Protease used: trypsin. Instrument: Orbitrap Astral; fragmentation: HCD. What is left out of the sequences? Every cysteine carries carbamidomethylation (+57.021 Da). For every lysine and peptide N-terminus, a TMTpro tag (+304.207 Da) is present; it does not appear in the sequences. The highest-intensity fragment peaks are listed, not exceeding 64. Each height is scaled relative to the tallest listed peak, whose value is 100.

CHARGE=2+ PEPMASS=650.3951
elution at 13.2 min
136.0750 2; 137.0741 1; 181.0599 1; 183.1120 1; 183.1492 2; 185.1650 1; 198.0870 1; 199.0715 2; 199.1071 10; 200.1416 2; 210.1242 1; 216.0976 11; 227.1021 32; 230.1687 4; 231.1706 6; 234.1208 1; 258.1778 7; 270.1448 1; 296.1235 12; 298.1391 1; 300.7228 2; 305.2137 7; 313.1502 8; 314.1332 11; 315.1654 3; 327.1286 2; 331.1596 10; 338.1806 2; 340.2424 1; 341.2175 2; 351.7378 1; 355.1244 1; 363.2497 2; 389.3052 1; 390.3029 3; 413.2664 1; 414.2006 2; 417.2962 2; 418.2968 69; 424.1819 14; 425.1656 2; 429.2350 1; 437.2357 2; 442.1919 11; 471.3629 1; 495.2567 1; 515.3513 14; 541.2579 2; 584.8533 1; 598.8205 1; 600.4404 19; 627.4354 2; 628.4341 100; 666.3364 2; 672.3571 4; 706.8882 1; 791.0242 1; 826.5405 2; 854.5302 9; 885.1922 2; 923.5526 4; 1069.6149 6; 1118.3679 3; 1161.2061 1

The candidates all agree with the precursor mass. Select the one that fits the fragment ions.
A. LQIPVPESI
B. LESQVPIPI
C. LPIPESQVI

The answer is C.

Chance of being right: 95%
Assigned peaks: internal SQ-H2O (198.0870), internal PE-CO (199.1071), internal SQ (216.0976), internal PE (227.1021), y(2) (231.1706), internal PES-H2O (296.1235), whole tag (305.2137), internal PES (314.1332), internal SQV (315.1654), y(3)-H2O (341.2175), a(1) (390.3029), b(1) (418.2968), y(4)-NH3 (429.2350), internal PIPE (437.2357), internal PESQ (442.1919), b(2) (515.3513), internal PESQV (541.2579), a(3) (600.4404), b(3) (628.4341), y(6) (672.3571), a(5) (826.5405), b(5) (854.5302), b(6)-H2O (923.5526), b(7) (1069.6149)